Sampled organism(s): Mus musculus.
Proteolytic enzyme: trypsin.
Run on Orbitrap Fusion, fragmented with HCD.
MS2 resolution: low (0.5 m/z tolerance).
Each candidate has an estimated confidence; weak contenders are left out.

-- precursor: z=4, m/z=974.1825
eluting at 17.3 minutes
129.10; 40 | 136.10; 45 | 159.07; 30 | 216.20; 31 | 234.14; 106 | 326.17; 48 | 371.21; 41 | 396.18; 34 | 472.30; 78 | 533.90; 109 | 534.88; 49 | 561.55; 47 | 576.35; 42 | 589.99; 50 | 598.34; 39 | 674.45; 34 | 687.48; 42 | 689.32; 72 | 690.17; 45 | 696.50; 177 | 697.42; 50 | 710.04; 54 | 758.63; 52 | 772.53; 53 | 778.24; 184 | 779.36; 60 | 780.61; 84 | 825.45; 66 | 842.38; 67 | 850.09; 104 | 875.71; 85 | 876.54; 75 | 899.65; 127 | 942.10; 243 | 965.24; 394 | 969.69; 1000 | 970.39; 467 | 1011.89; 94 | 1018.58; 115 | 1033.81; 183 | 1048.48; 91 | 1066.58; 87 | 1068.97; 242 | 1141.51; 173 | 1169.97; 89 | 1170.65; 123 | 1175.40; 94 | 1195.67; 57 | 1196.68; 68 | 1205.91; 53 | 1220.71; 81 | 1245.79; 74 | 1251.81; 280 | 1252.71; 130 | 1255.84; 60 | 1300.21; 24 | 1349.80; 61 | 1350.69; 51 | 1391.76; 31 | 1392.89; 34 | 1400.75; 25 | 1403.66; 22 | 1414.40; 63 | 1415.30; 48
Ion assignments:
234.14 y2
371.21 y3
472.30 y4
842.38 y7
1066.58 y9
533.90 y9^2
1195.67 y10
598.34 y10^2
1391.76 y12
899.65 y16^2
965.24 y17^2
1033.81 y18^2
1245.79 y33^3
159.07 b2
850.09 b16^2
1169.97 b22^2
780.61 b22^3
1251.81 b23^2
1300.21 b24^2
1349.80 b25^2
1414.40 b26^2
1141.51 b31^3
1220.71 b33^3
129.10 y1-H2O
216.20 y2-H2O
825.45 y7-NH3
696.50 y12^2 or y6-H2O
778.24 y20^3 or y13^2
1048.48 b19^2 or y9-H2O
969.69 precursor-H2O^4
136.10 Y immonium
1392.89 y12 13C
Best candidate: SAEETGDARPETAMDHEHMTAAYPVEHSQLETHSK isolated at M+1
Reliability: less likely, 35%
Alternative assignments: something else (more likely than not, 65%)
Observed mass: 3892.701 Da (M+1 peak)